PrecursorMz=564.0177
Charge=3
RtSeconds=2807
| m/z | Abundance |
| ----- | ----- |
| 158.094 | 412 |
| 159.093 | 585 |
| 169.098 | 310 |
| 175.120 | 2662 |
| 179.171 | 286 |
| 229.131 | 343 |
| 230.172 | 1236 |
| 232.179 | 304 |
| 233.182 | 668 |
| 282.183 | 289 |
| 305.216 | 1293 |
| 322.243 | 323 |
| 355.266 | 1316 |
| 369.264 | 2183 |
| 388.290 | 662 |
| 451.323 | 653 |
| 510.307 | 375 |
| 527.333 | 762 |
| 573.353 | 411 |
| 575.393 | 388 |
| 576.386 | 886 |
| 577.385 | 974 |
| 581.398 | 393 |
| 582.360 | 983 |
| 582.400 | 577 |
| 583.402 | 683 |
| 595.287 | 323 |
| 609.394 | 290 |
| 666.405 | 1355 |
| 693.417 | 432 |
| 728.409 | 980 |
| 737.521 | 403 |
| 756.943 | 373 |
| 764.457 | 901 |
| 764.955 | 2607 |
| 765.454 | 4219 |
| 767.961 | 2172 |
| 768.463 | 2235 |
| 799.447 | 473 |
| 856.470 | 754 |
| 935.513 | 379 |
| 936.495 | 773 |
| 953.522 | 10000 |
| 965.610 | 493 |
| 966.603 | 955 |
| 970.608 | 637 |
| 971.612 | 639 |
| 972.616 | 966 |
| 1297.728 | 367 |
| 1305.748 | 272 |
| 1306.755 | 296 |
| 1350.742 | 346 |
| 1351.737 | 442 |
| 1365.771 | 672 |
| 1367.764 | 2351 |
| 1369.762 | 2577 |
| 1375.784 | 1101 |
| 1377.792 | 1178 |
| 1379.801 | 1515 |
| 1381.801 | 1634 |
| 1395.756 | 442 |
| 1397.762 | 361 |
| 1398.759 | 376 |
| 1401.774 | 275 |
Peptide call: (tmtpro)-K(tmtpro)PGAGGSPALAR, confident, 99%
Theoretical neutral mass: 1689.0183 Da; Error: +7.7 ppm; Intensity explained: 37%; Backbone bonds with an ion: 7 of 11; Organism: Mus musculus
Peak assignments:
953.522	y11
175.120	y1
369.264	b1++
666.405	b9++
305.216	cleaved tag
582.360	b7++
728.409	y8
936.495	y11-NH3
527.333	y5
856.470	y10
799.447	y9
158.094	y1-NH3
573.353	b7-H2O++
737.521	b1
935.513	y11-H2O
510.307	y5-NH3
229.131	y2-NH3
282.183	internal PAL

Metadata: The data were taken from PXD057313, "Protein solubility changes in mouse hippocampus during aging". Material from Mus musculus was analysed. The study examines how protein solubility changes in the mouse hippocampus during aging, profiling soluble and insoluble protein fractions. Samples from different ages and fractions were labelled with 18-plex TMT, pooled, and fractionated by basic pH reverse phase chromatography, so each run holds all conditions. Sample details: run type: fraction series; material: hippocampus; fraction: 8. Protease: trypsin. Fragmentation: HCD; instrument: Orbitrap Exploris 480.